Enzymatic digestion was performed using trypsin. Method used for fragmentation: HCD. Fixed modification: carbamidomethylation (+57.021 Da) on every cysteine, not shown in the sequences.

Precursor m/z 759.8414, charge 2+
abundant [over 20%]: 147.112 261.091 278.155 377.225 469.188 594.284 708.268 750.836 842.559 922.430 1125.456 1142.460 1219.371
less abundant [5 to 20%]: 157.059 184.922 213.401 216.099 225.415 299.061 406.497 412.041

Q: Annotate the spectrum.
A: {"147.112": "y1", "261.091": "b2", "278.155": "y2", "377.225": "y3", "469.188": "b4", "594.284": "y10²⁺", "708.268": "b6-H2O", "750.836": "parent-H2O²⁺", "922.430": "y8", "1125.456": "b10-NH3", "1142.460": "b10"}

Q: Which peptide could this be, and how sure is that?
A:
#1 EMAHQELGMDVMK	confident

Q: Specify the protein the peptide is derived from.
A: Translation initiation factor IF-3 (infC, Q6MMK9, Bdellovibrio bacteriovorus), residues 102 to 114.

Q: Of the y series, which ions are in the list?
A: y1, y2, y3, y8 and y10.

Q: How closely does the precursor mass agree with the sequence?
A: +0.4 ppm, based on a calculated m/z of 759.8411.

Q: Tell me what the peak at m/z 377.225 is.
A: mz=377.225; ion=y3; description=the last 3 residues (VMK), charge 1+